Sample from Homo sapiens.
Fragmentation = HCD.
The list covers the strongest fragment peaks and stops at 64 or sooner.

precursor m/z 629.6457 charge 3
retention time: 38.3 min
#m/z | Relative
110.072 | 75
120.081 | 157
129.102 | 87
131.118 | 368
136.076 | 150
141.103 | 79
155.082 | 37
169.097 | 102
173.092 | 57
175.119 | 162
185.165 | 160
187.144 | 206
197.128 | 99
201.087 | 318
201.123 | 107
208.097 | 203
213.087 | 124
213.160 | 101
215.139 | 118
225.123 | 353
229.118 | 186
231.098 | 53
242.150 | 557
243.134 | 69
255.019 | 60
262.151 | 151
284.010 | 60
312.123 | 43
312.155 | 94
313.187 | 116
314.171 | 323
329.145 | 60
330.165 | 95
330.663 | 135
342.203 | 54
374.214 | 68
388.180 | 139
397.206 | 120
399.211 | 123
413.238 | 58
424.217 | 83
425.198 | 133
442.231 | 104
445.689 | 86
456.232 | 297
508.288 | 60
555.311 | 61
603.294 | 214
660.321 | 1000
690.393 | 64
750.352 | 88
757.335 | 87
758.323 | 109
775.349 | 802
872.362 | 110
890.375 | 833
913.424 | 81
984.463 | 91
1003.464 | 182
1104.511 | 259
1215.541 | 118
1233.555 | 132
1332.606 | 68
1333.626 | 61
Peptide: LQAEIVETIDN[+0.9840]GFGHSR
Confidence: 0.99
Modified residues: deamidation on N11
Elemental formula: C81H127N23O29
Calculated mass: 1885.9170 Da
Error: -0.9 ppm
Matched intensity: 83%
Bonds covered: 15 of 16
Protein: Torsin-3A (TOR3A, Q9H497)
Residues whose order the peaks leave open: L1-Q2
Marked peaks: 110.072: imm H, 120.081: imm F, 173.092: internal AE-28, 175.119: y1, 185.165: internal IV-28, 187.144: internal TI-28, 197.128: internal TI-18, 201.087: internal AE, 201.123: internal VE-28, 213.087: internal ET-18, 213.160: internal IV, 215.139: internal TI, 225.123: b2-17, 229.118: internal VE, 231.098: internal ET, 242.150: b2, 243.134: internal EI, 262.151: y2, 312.155: internal VET-18, 313.187: b3, 314.171: internal AEI, 329.145: internal QAE, 330.165: internal VET, 330.663: y6^2+, 342.203: internal EIV, 388.180: y7^2+, 399.211: y3, 413.238: internal AEIV, 424.217: b4-18, 425.198: b4-17, 442.231: b4, 445.689: y8^2+, 456.232: y4, 555.311: b5, 603.294: y5, 660.321: y6, 757.335: y7-18, 758.323: y7-17, 775.349: y7, 872.362: y8-18, 890.375: y8, 1003.464: y9, 1104.511: y10, 1215.541: y11-18, 1233.555: y11, 1332.606: y12